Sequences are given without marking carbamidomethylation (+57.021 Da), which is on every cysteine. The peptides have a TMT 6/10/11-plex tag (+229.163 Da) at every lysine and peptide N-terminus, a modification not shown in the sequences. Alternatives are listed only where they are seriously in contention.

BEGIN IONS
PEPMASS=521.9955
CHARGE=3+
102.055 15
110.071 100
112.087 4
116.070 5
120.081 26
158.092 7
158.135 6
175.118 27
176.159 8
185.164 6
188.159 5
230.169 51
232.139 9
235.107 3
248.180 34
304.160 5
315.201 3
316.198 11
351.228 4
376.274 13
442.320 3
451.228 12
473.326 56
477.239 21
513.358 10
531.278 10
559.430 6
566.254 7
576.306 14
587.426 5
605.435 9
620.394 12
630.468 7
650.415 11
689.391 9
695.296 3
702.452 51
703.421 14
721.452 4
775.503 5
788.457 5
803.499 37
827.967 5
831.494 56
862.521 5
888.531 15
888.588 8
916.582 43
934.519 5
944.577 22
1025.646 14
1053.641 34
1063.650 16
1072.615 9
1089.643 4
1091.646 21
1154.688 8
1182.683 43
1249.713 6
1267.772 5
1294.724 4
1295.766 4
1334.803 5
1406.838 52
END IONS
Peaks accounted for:
- 376.274: y1
- 473.326: y2
- 620.394: y3
- 862.521: y5
- 587.426: b1
- 702.452: b2
- 831.494: b3
- 944.577: b4
- 1091.646: b5
- 559.430: a1
- 803.499: a3
- 916.582: a4
- 1063.650: a5
- 102.055: imm(E)
- 120.081: imm(F)
- 230.169: cleaved tag
Shortlist: {"KDEIFPK": "99%"}
Modified residues: only the fixed ones | Formula: C65[13C]12H125N12[15N]3O18 | Theoretical neutral mass: 1562.9641 Da | Matched intensity: 42% | Bonds covered: 6 of 6 | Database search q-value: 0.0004 | Observed mass: 1562.965 Da | Order not shown by the fragments: none

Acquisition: The sample was taken from Nematostella vectensis. Conditions of this sample: material: decellularized mesoglea (extracellular matrix). Peptides were produced with trypsin as the protease. Which instrument? Q Exactive.